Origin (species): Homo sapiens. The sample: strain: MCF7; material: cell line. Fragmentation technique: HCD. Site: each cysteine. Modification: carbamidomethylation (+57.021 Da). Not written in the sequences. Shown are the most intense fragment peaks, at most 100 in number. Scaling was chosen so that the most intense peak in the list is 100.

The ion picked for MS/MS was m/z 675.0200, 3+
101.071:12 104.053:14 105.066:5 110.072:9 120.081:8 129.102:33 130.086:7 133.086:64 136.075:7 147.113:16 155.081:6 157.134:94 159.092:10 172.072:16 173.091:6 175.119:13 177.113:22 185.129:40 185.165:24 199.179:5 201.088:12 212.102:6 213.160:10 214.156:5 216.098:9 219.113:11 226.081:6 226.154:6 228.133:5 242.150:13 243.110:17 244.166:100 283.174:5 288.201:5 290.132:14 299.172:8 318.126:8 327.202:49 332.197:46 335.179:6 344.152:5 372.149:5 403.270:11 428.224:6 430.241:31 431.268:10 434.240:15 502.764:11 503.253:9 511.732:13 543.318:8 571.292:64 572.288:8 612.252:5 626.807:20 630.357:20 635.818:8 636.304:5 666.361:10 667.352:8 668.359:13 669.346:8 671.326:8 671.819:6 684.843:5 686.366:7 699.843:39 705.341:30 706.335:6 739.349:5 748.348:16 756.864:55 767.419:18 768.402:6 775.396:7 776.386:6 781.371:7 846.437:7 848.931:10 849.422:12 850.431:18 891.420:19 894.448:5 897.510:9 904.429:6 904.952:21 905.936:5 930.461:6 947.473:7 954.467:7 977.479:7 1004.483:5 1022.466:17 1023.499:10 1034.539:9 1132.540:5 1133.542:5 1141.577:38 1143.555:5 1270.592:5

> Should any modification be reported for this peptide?
Modifications to report: none.

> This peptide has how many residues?
Peptide length = 19 residues.

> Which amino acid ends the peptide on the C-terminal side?
That is arginine (R).

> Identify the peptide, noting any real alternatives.
PTKALNGAEPNYHSLPSAR
How sure: 99%

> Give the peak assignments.
110.07 immonium H; 136.08 immonium Y; 175.12 y1+; 243.11 NGA internal; 299.17 ALN internal; 327.20 b3+; 372.15 NGAE internal; 430.24 y4+; 543.32 y5+; 571.29 y10++; 626.81 y11-H2O++; 630.36 y6+; 635.82 y11++; 669.35 parent-NH3+++; 671.33 y12++; 699.84 y13++; 748.35 y14-NH3++; 756.86 y14++; 767.42 y7+; 848.93 y16++; 930.46 y8+; 1141.58 y10+; 1270.59 y11+

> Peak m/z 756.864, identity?
You are looking at y14++ at m/z 756.864, which corresponds to the last 14 residues (NGAEPNYHSLPSAR), charge 2+.

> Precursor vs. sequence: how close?
Calc. m/z 675.0167, error +4.9 ppm.